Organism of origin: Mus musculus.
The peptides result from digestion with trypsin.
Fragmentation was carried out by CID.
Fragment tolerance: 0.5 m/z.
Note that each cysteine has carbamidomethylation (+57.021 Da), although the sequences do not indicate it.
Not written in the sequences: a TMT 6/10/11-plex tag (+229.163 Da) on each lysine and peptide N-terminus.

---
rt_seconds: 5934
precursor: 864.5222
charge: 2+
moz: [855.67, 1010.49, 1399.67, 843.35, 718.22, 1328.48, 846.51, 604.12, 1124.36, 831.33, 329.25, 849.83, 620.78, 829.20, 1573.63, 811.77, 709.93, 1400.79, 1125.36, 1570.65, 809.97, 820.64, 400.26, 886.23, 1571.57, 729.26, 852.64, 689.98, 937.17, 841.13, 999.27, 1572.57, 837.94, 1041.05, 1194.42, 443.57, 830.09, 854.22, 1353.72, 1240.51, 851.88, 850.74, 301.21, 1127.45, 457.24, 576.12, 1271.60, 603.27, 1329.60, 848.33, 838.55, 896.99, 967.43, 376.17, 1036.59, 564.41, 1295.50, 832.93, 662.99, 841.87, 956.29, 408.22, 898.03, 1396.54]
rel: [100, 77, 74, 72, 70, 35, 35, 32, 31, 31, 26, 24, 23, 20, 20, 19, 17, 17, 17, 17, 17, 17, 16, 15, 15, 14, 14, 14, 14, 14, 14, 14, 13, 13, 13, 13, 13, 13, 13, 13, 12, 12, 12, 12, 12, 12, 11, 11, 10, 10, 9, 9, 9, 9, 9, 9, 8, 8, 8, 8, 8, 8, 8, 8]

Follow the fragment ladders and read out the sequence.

The precursor has m/z 864.5222 and charge 2+, which gives a neutral mass of 1727.030 Da.

y ions, from the C-terminus, starting at water plus a proton (19.018):
y ion 729.26: +710.24 = an unread stretch
y ion 1010.49: +281.23 = an unread stretch
y ion 1124.36: +113.87 = N
y ion 1271.60: +147.24 = F
y ion 1328.48: +56.88 = G
y ion 1399.67: +71.19 = A
Beyond the last y ion, up to the whole peptide (MH+): 328.37 = V with the terminal +229.16

b series | from N-terminus | start H+ (1.007):
b1 329.25: +328.24 = V with the terminal +229.16
b2 400.26: +71.01 = A
b4 604.12: +203.86 = tentatively F + G, or G + M(+15.99), order unknown
b5 718.22: +114.10 = N
b7 886.23: +168.01 = tentatively A + P, order unknown
b8 999.27: +113.04 = L/I
b9 1127.45: +128.18 = Q
b10 1240.51: +113.06 = L/I
b11 1353.72: +113.21 = L/I
Spacing between the final b ion and MH+ minus water: 356.31 = an unread stretch

These steps get as far as VAGFN<168.01>LQLL<356.31>, leaving the gaps open. I and L are not distinguished.

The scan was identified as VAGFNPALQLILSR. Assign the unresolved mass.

PA accounts for the 168.01 gap (calc. 168.090).
LSR accounts for the 356.31 gap (calc. 356.217).
Peptide mass: 1727.030 Da (calculated).

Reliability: confident
Peak identities: [(301.21, "a1"), (329.25, "b1"), (400.26, "b2"), (457.24, "b3 or y8^2"), (576.12, "a4"), (604.12, "b4"), (718.22, "b5"), (729.26, "y6"), (855.67, "prec-H2O^2"), (886.23, "b7"), (999.27, "b8"), (1010.49, "y9"), (1124.36, "y10"), (1125.36, "y10 isotope"), (1127.45, "b9"), (1240.51, "b10"), (1271.60, "y11"), (1328.48, "y12"), (1329.60, "y12 isotope"), (1353.72, "b11"), (1399.67, "y13"), (1400.79, "y13 isotope")]